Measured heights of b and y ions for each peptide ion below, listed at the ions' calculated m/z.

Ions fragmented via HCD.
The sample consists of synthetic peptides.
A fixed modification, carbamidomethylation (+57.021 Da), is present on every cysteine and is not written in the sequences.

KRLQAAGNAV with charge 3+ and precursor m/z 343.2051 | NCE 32
118.086 Th, 100 y1
189.123 Th, 17 y2
285.203 Th, 36 b2
299.195 Th, 16 b5(2+)
334.714 Th, 16 b6(2+)
363.224 Th, 18 b7(2+)
420.246 Th, 34 b8(2+)
526.346 Th, 28 b4
597.383 Th, 20 b5
668.420 Th, 21 b6
725.442 Th, 72 b7
839.485 Th, 50 b8

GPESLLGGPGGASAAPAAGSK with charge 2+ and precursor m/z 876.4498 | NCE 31
147.113 Th, 5 y1
155.081 Th, 11 b2
234.145 Th, 5 y2
284.124 Th, 20 b3
291.166 Th, 14 y3
362.203 Th, 11 y4
433.241 Th, 6 y5
484.240 Th, 12 b5
521.270 Th, 5 y13(2+)
530.293 Th, 100 y6
549.781 Th, 3 y14(2+)
578.291 Th, 2 y15(2+)
597.324 Th, 12 b6
601.330 Th, 22 y7
634.833 Th, 2 y16(2+)
654.346 Th, 5 b7
672.367 Th, 10 y8
711.367 Th, 6 b8
759.400 Th, 16 y9
830.437 Th, 7 y10
865.441 Th, 4 b10
887.458 Th, 8 y11
922.463 Th, 2 b11
944.480 Th, 5 y12
993.500 Th, 2 b12
1041.532 Th, 41 y13
1080.532 Th, 3 b13
1098.554 Th, 27 y14
1155.575 Th, 66 y15
1222.606 Th, 4 b15
1268.659 Th, 25 y16
1381.743 Th, 3 y17

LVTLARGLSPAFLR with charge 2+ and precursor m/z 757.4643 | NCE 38
175.119 Th, 100 y1
213.160 Th, 55 b2
288.203 Th, 10 y2
314.207 Th, 43 b3
427.292 Th, 4 b4
435.271 Th, 5 y3
456.287 Th, 2 b9(2+)
498.329 Th, 3 b5
504.814 Th, 3 b10(2+)
506.309 Th, 4 y4
508.804 Th, 4 y9(2+)
544.322 Th, 5 y10(2+)
600.864 Th, 8 y11(2+)
603.361 Th, 25 y5
613.866 Th, 2 b12(2+)
651.388 Th, 8 y12(2+)
654.430 Th, 16 b6
690.393 Th, 28 y6
700.922 Th, 3 y13(2+)
711.451 Th, 3 b7
803.477 Th, 11 y7
824.535 Th, 7 b8
860.499 Th, 74 y8
911.567 Th, 24 b9
1008.620 Th, 1 b10
1016.600 Th, 1 y9
1079.657 Th, 35 b11
1226.726 Th, 22 b12
1339.810 Th, 10 b13